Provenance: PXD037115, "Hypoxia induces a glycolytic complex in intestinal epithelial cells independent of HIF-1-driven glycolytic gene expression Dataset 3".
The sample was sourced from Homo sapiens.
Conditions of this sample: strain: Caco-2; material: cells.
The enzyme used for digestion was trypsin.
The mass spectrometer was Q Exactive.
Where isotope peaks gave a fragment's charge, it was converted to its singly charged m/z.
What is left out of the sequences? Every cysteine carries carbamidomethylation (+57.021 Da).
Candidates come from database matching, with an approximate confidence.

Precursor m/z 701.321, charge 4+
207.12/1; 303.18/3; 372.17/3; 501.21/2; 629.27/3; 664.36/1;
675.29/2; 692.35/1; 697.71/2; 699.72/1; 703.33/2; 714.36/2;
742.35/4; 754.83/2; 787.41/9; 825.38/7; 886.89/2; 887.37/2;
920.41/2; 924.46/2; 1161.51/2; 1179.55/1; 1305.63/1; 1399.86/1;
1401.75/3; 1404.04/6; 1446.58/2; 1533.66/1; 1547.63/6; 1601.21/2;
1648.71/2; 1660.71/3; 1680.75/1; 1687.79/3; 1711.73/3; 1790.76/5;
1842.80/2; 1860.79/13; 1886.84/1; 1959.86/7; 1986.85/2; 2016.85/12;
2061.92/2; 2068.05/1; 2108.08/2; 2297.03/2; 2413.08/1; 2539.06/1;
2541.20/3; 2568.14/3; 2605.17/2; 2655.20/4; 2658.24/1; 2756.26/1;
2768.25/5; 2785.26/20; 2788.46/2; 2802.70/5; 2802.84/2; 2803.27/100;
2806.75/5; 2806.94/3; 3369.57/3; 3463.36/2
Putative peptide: unidentified
Neutral mass: 2801.255 Da